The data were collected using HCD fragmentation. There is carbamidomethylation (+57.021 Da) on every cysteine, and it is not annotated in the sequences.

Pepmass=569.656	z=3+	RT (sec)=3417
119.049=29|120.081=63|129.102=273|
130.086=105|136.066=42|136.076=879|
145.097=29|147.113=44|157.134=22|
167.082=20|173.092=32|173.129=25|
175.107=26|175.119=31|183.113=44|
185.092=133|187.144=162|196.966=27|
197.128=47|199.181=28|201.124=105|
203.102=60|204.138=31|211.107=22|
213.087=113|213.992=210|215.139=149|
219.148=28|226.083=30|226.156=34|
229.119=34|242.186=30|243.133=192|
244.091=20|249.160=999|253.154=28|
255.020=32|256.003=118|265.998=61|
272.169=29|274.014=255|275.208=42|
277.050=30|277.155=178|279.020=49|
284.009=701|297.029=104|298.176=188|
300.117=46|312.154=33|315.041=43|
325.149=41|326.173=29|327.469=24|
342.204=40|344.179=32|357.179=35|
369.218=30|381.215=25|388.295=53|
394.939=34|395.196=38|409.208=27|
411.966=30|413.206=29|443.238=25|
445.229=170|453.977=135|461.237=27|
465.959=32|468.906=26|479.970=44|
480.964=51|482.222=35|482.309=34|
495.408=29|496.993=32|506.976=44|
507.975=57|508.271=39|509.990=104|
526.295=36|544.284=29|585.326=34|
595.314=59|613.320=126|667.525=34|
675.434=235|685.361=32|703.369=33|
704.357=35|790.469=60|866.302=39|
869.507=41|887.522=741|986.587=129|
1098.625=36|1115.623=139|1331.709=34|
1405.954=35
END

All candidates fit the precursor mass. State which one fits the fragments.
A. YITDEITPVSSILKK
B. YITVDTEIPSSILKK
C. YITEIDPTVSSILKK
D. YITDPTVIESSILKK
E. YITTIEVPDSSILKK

Best fit: E

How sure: 0.99
Fragment ions: 129.10 = y1-H2O | 130.09 = y1-NH3 | 136.08 = imm(Y) | 147.11 = y1 | 173.13 = int. SI-CO | 175.11 = int. TT-CO | 183.11 = int. SI-H2O | 185.09 = int. PD-CO | 187.14 = int. IT-CO | 197.13 = int. VP | 201.12 = int. SI | 203.10 = int. TT | 211.11 = int. EV-H2O | 213.09 = int. PD | 215.14 = int. IT | 229.12 = int. EV | 242.19 = int. LK | 243.13 = int. IE | 249.16 = a2 | 275.21 = y2 | 277.16 = b2 | 300.12 = int. PDS | 312.15 = int. VPD | 326.17 = int. EVP | 342.20 = int. IEV | 344.18 = int. TIE | 388.30 = y3 | 445.23 = int. TTIE | 461.24 = b4-H2O | 613.32 = int. PDSSIL | 675.43 = y6 | 703.37 = b6-H2O | 790.47 = y7 | 869.51 = y8-H2O | 887.52 = y8 | 986.59 = y9 | 1115.62 = y10